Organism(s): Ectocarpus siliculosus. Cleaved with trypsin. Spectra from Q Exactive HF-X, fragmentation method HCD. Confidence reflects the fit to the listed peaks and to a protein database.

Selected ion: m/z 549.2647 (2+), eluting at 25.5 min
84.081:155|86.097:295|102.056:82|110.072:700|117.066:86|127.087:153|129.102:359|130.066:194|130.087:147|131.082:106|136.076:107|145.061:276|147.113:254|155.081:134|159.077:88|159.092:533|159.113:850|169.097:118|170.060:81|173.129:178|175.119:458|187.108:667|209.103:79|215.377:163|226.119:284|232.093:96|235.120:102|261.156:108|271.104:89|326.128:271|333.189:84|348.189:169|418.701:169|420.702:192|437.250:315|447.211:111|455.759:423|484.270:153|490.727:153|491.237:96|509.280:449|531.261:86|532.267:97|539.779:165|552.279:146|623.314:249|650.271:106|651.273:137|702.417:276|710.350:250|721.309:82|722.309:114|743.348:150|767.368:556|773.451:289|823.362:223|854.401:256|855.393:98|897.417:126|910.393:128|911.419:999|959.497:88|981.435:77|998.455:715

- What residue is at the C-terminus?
  Arginine (R).

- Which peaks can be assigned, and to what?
  911.42 y9; 159.11 a2; 998.46 y10; 187.11 b2; 767.37 y7; 175.12 y1; 437.25 y3; 226.12 b3-H2O; 145.06 internal SG; 854.40 y8; 710.35 y6; 623.31 y5; 418.70 y8-H2O++; 490.73 y10-H2O++; 552.28 y4; 169.10 b2-H2O; 447.21 y9-H2O++; 136.08 immonium Y; 131.08 internal SA-CO; 232.09 internal SGS; 159.08 internal SA; 117.07 internal SG-CO; 981.44 y10-NH3

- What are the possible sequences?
  #1 VSGSGSADYVR, firm, 99%
Likely co-fragmented peptide: MGHAGAIISGGK (2+), giving 147.11 y1; 261.16 y3; 326.13 b3; 348.19 y4; 702.42 y8; 773.45 y9